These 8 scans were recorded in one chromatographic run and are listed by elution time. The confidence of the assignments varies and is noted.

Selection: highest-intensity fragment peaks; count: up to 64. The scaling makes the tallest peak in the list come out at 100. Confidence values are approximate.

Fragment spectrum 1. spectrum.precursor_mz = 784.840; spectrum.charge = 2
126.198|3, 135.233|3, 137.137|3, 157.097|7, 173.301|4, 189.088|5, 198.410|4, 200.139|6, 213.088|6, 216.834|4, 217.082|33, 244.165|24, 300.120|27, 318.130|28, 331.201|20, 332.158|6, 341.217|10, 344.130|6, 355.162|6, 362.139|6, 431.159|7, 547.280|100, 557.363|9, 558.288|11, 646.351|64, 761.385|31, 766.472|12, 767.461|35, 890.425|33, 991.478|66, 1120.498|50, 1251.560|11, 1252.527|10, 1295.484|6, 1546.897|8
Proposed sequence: SETMETEDVPTSSR
Probability correct: 99%
Calculated mass: 1567.6672 Da
Neutral mass: 1567.665 Da
What each peak is:
m/z 547.280: y5
m/z 646.351: y6
m/z 761.385: y7
m/z 890.425: y8
m/z 991.478: y9
m/z 1120.498: y10
m/z 1251.560: y11
m/z 217.082: b2
m/z 318.130: b3
m/z 332.158: y3-NH3
m/z 300.120: b3-H2O
m/z 431.159: b4-H2O
m/z 189.088: a2
m/z 344.130: int. ETM-H2O
m/z 362.139: int. ETM

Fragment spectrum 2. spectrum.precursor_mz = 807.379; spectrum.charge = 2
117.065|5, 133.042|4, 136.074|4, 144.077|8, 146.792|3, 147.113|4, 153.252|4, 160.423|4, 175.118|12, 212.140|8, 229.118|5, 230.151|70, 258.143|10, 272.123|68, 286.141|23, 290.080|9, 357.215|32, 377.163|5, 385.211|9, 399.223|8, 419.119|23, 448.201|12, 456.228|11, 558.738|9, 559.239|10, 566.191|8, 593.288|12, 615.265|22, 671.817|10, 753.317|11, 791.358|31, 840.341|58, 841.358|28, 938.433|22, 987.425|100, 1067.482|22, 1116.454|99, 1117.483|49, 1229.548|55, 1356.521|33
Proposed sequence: VGDLLEFSC[+57.0215]HSGHR
Probability correct: 99%
Calculated mass: 1612.7416 Da
Neutral mass: 1612.743 Da
What each peak is:
m/z 175.118: y1
m/z 456.228: y4
m/z 593.288: y5
m/z 753.317: y6
m/z 840.341: y7
m/z 987.425: y8
m/z 1116.454: y9
m/z 558.738: y9 2+
m/z 1229.548: y10
m/z 671.817: y11 2+
m/z 272.123: b3
m/z 385.211: b4
m/z 357.215: a4
m/z 229.118: int. DL
m/z 399.223: int. GDLL
m/z 133.042: immonium C(cam)
m/z 559.239: y9 2+ 13C

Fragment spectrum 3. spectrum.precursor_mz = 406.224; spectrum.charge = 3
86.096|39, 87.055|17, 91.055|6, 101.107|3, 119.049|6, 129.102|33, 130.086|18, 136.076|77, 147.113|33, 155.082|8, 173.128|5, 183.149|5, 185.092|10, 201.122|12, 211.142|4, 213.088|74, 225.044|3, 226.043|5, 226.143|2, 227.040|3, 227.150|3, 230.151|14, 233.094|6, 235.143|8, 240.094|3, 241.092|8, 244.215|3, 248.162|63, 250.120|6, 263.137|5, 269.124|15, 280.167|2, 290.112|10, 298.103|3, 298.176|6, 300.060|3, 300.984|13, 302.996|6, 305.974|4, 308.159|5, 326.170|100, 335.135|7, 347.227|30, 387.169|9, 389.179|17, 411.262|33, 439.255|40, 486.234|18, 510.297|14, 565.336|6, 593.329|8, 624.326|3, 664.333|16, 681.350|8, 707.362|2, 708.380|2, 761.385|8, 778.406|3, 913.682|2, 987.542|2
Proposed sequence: LPDLPGNYVTK
Probability correct: 99%
Calculated mass: 1215.6499 Da
Neutral mass: 1215.650 Da
What each peak is:
m/z 147.113: y1
m/z 248.162: y2
m/z 347.227: y3
m/z 510.297: y4
m/z 624.326: y5
m/z 681.350: y6
m/z 778.406: y7
m/z 211.142: b2
m/z 326.170: b3
m/z 439.255: b4
m/z 593.329: b6
m/z 707.362: b7
m/z 129.102: y1-H2O
m/z 130.086: y1-NH3
m/z 230.151: y2-H2O
m/z 664.333: y6-NH3
m/z 761.385: y7-NH3
m/z 308.159: b3-H2O
m/z 183.149: a2
m/z 298.176: a3
m/z 565.336: a6
m/z 155.082: int. PG
m/z 173.128: int. VT-CO
m/z 185.092: int. PD-CO
m/z 201.122: int. VT
m/z 213.088: int. PD
m/z 235.143: int. YV-CO
m/z 263.137: int. YV
m/z 269.124: int. PGN
m/z 335.135: int. GNY
m/z 86.096: immonium L/I
m/z 87.055: immonium N
m/z 101.107: immonium K
m/z 136.076: immonium Y

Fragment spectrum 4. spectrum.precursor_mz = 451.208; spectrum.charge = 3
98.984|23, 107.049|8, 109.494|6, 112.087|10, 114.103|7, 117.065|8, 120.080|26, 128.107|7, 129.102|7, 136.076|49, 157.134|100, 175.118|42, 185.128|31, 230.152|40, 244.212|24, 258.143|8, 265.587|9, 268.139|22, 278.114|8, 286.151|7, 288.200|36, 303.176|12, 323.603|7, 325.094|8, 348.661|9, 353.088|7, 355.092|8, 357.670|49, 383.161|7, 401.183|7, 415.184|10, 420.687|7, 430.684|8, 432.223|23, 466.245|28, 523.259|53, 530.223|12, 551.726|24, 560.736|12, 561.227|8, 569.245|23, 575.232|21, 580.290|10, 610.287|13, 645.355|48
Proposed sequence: unidentified
Neutral mass: 1350.602 Da

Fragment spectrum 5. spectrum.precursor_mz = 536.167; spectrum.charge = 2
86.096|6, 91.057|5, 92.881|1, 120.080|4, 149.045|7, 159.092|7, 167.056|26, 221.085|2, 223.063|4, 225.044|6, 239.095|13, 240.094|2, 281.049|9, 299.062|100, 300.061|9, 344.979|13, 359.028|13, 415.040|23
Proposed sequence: unidentified
Neutral mass: 1070.319 Da

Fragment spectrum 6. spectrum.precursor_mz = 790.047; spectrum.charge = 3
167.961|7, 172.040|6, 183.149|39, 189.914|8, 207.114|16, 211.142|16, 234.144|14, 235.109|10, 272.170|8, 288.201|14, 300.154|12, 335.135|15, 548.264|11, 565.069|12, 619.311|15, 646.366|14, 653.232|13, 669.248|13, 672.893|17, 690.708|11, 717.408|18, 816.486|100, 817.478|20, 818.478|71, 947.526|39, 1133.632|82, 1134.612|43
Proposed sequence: no reliable match
Neutral mass: 2367.119 Da

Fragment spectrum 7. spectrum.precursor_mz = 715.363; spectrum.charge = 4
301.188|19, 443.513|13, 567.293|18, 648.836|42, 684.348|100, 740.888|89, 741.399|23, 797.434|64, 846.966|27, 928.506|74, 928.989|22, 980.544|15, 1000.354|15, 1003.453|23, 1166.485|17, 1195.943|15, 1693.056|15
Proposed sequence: APSAEVEM[+15.9949]TAYVLLAYLTSESSRPTR
Probability correct: 90%
Calculated mass: 2857.4168 Da
Neutral mass: 2857.423 Da
What each peak is:
m/z 567.293: y10 2+
m/z 648.836: y11 2+
m/z 684.348: y12 2+
m/z 740.888: y13 2+
m/z 797.434: y14 2+
m/z 846.966: y15 2+
m/z 928.506: y16 2+
m/z 1003.453: b10
m/z 1166.485: b11

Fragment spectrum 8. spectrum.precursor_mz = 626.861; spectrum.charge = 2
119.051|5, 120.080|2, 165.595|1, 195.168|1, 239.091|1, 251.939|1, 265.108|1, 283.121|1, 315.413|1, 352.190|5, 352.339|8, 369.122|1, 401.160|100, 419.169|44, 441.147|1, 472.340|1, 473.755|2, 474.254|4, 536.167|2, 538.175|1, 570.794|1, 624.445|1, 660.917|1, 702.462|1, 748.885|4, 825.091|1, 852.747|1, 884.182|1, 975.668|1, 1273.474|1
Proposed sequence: no reliable match
Neutral mass: 1251.707 Da

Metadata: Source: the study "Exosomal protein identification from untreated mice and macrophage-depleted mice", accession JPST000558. The material is from Mus musculus. Exosomes isolated from mouse plasma; proteomic LC-MS/MS on a Q Exactive. The sample: material: plasma-derived exosomes; treatment: macrophage depletion. Proteins were cut into peptides with trypsin. For these measurements the instrument was Q Exactive.